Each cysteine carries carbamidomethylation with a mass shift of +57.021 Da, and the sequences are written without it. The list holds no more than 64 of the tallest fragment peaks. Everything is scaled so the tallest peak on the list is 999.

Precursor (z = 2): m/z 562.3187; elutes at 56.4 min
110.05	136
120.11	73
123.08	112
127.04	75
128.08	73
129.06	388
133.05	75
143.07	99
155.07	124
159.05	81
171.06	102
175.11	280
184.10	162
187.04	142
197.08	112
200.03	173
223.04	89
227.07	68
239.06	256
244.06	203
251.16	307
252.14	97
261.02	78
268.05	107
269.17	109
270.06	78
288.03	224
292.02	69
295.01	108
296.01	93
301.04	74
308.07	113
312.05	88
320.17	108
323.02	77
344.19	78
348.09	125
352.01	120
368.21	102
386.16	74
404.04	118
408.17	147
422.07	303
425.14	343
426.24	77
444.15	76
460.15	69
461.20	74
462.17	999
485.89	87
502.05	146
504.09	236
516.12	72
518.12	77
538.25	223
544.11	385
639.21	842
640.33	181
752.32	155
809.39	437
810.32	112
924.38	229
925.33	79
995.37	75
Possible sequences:
- AGADGITIHLR (secure)
PTMs: none
Formula: C48H82N16O15
Precursor mass error: +7.4 ppm
Explained intensity: 40%
Bond coverage: 9 of 10
Ions assigned:
ion	m/z
imm(H)	110.05
b_2	129.06
y_1	175.11
b_3	200.03
y_2	288.03
y_5^2+	320.17
y_3-NH3	408.17
y_3	425.14
y_3 M+1	426.24
y_4	538.25
y_5	639.21
y_5 M+1	640.33
y_6	752.32
y_7	809.39
y_7 M+1	810.32
y_8	924.38
y_8 M+1	925.33
y_9	995.37

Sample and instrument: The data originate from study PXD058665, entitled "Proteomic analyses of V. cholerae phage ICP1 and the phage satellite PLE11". The study covers Vibrio cholerae O1 biovar El Tor str. N16961 and Vibrio phage ICP1_2006_E. Proteolytic enzyme: trypsin. The spectra come from Orbitrap Fusion Lumos, and fragmentation was by HCD. MS2 resolution: low (0.5 m/z tolerance).